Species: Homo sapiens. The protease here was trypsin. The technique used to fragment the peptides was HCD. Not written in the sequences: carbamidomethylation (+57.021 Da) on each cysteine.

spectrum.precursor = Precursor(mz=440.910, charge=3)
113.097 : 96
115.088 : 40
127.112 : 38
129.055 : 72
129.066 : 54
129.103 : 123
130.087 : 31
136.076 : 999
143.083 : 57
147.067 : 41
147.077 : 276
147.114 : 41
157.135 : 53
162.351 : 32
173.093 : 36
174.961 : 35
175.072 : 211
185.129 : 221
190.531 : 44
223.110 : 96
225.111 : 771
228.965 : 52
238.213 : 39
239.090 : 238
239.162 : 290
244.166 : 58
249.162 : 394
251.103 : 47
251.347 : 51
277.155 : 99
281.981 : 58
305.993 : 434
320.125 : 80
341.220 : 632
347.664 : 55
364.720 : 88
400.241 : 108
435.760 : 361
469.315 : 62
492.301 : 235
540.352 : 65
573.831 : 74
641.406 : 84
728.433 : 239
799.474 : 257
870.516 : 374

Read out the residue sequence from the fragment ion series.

Precursor neutral mass is 1319.708 Da (m/z 440.910, charge state 3+).

Stepping through the y ions from the C-terminus, beginning from water plus a proton (19.018):
y1 147.114: +128.096 = K
y2 244.166: +97.052 = P
y3 341.220: +97.054 = P
y4 469.315: +128.095 = K
y5 540.352: +71.037 = A
y6 641.406: +101.054 = T
y7 728.433: +87.027 = S
y8 799.474: +71.041 = A
y9 870.516: +71.042 = A
Taking the last y ion from MH+ leaves 450.20 = residues not identified by this step

Together the steps give (450.20 Da)AASTAKPPK, with each open stretch written as its mass.

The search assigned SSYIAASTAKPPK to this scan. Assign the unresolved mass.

SSYI weighs 450.211, for the gap of 450.20.
Total: 1319.709 Da calculated, 1319.708 Da from the precursor.

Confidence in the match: 90%
Annotation:
- 115.09: AA-CO internal
- 129.10: y1-H2O
- 130.09: y1-NH3
- 136.08: imm Y
- 143.08: AA internal
- 147.08: a2
- 147.11: y1
- 157.14: IA-CO internal
- 173.09: TA internal
- 175.07: b2
- 185.13: IA internal
- 223.11: SY-CO internal
- 244.17: y2
- 249.16: YI-CO internal
- 251.10: SY internal
- 277.16: YI internal
- 320.13: b3-H2O
- 341.22: y3
- 364.72: y7++
- 400.24: y8++
- 435.76: y9++
- 469.32: y4
- 492.30: y10++
- 540.35: y5
- 573.83: y11++
- 641.41: y6
- 728.43: y7
- 799.47: y8
- 870.52: y9